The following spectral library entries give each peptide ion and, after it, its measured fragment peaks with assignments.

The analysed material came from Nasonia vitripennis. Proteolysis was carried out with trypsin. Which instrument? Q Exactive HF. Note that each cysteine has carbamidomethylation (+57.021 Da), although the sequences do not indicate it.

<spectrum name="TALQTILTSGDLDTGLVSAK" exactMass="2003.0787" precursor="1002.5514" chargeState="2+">
<peak_mz>1590.854 1489.803 1376.723 1358.712 1263.638 1162.592 1075.560 1018.538 903.515 790.433 723.441 675.401 628.364 610.354 592.345 574.356 556.322 515.281 498.265 497.270 482.298 480.244 479.259 414.234 404.249 369.213 351.201 343.196 325.186 313.188 305.181 303.203 286.175 283.140 242.149 215.138 212.102 175.118 173.092 147.112</peak_mz>
<i>243 252 1000 118 855 605 468 111 168 134 87 288 165 295 98 147 110 217 84 330 220 72 90 172 172 200 78 99 155 71 272 72 192 79 215 99 119 93 189 110</i>
<annotation>"y16" "y15" "y14" "y14-H2O" "y13" "y12" "y11" "y10" "y9" "y8" "b7-H2O" "y7" "b6" "b6-H2O" "" "y6" "" "b5" "" "b5-H2O" "" "" "" "b4" "y4" "" "" "int. LQT" "int. LQT-H2O" "int. ALQ" "y3" "" "b3" "" "int. LQ" "int. TI" "" "" "b2" "y1"</annotation>
</spectrum>
Estimated probability: 0.99

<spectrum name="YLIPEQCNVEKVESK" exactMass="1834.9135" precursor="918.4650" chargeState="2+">
<peak_mz>1602.783 1559.768 1446.686 1429.657 1428.673 1349.648 1318.583 1300.599 1220.594 1213.550 1203.559 1092.529 1084.508 1066.497 985.436 932.504 857.342 780.389 728.300 723.847 719.393 715.337 714.841 675.316 610.802 602.282 590.347 462.253 390.238 363.186 355.160 345.175 277.154 249.159 234.145 227.102 199.107 147.113 136.075 129.102</peak_mz>
<i>24 25 660 38 35 38 25 33 70 104 28 63 71 20 43 39 42 182 49 1000 51 80 51 30 33 40 50 45 53 67 54 41 721 325 122 44 25 25 71 25</i>
<annotation>"b13" "y13" "y12" "y12-NH3" "y12-H2O" "y11" "" "" "y10" "" "y10-NH3" "y9" "" "" "" "y8" "" "y13 2+" "int. PEQCNV" "y12 2+" "y6" "y12-NH3 2+" "y12-H2O 2+" "y11 2+" "y10 2+" "y10-NH3 2+" "y5" "y4" "b3" "y3" "int. PEQ" "y3-H2O" "b2" "a2" "y2" "int. PE" "int. PE-CO" "y1" "imm(Y)" "y1-H2O"</annotation>
</spectrum>
Estimated probability: 0.99

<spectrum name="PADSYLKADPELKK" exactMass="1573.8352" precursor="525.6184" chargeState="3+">
<peak_mz>928.541 868.405 864.412 836.427 800.450 793.374 791.353 739.396 703.876 678.347 668.286 647.295 646.370 614.388 534.219 481.236 418.716 388.291 284.123 275.207 262.151 260.196 242.186 233.165 227.102 201.086 187.145 185.128 175.119 173.128 173.092 169.097 157.134 147.113 141.102 136.076 130.086 129.102 120.081 110.071</peak_mz>
<i>89 151 83 89 159 88 69 217 125 65 72 70 79 436 74 88 97 69 177 85 74 70 107 80 82 85 65 66 122 128 118 151 70 271 235 203 192 1000 214 179</i>
<annotation>"y8" "" "" "" "y7" "" "" "y13 2+" "y12 2+" "" "" "b6" "y11 2+" "y5" "b5" "b9 2+" "" "y3" "b3" "y2" "" "" "int. LK" "" "int. PE" "" "" "" "" "" "" "b2" "" "y1" "a2" "imm(Y)" "y1-NH3" "y1-H2O" "" ""</annotation>
</spectrum>
Estimated probability: 0.99

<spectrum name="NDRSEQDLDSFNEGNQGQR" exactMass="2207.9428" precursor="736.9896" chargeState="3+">
<peak_mz>1307.541 1252.520 1251.545 1234.502 1160.481 1142.472 1137.497 1136.508 1073.445 1049.476 1032.440 958.421 913.374 902.405 892.429 885.376 849.406 845.336 798.379 788.362 775.815 771.342 770.348 769.413 768.924 731.318 730.695 730.296 659.320 642.292 602.284 601.293 488.257 423.170 360.198 338.180 244.091 229.117 204.085 175.119</peak_mz>
<i>159 122 166 117 310 262 119 182 467 226 99 296 91 772 135 220 208 805 101 469 93 92 96 109 161 155 128 232 1000 106 212 126 153 119 306 166 163 125 119 336</i>
<annotation>"b11" "" "" "y11-NH3" "b10" "b10-H2O" "" "y10" "b9" "y9" "y9-NH3" "b8" "" "y8" "" "y8-NH3" "" "b7" "" "y7" "b13 2+" "y7-NH3" "y7-H2O" "" "" "precursor-NH3 3+" "" "" "y6" "y6-NH3" "" "" "y4" "b7 2+" "y3" "" "int. QD" "int. DL" "" "y1"</annotation>
</spectrum>
Estimated probability: 0.99